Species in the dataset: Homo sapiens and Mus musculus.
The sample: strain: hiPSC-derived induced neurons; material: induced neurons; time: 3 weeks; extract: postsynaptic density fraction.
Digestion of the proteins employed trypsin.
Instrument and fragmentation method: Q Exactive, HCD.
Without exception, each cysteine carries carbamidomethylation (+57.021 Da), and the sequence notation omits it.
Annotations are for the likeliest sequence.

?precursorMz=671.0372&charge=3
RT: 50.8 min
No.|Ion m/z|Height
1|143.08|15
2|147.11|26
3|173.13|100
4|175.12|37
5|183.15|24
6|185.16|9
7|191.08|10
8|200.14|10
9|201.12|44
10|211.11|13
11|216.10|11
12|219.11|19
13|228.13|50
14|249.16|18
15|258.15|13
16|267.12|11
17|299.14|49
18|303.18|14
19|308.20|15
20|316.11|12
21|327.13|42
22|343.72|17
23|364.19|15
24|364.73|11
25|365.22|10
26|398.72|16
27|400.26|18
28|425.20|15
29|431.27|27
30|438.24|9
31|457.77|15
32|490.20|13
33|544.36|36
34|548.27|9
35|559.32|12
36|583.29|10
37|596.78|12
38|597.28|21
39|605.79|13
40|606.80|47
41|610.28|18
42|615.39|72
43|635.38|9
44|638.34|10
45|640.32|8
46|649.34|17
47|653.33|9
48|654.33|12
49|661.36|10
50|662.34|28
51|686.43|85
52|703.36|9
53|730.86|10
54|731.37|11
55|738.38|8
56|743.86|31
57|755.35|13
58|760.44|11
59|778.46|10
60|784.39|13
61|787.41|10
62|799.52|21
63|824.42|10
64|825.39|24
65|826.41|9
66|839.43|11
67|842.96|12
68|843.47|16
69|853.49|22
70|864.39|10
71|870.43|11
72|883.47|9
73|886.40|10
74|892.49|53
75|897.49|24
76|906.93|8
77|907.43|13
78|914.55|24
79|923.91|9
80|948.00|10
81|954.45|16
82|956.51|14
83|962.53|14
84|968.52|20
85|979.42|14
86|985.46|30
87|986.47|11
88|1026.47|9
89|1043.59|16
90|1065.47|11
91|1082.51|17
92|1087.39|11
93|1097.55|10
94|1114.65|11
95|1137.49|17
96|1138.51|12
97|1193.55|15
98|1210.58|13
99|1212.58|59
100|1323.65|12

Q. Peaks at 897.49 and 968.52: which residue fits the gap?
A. With a residue mass of 71.04, alanine (A) matches the gap of 71.03.

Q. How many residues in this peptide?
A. 18 amino acid residues.

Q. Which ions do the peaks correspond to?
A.
686.43	y6
615.39	y5
1212.58	b11
892.49	y16++
228.13	b2
606.80	b11++
175.12	y1
544.36	y4
431.27	y3
914.55	y8
897.49	b8
799.52	y7
968.52	b9
400.26	y7++
343.72	y6++
1043.59	y9
843.47	y15++ M+1
308.20	y5++
364.19	b6++
457.77	y8++
143.08	AA internal
303.18	y2
956.51	y17++
211.11	b2-NH3
784.39	b7
654.33	b12-H2O++
316.11	AED internal
842.96	y15++
200.14	a2
1097.55	b10
948.00	y17-NH3++
438.24	b4-H2O

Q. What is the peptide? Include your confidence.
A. VQVERDGLAEDLAALKQR
Estimated confidence: 99%
Another precursor seems to contribute: SLYYYIQQDTKGDYQK (3+, m/z 671.66): y1 147.11, b2 201.12, y5 610.28, y6 738.38, y7 839.43, y8 954.45, y9 1082.51, y11 1323.65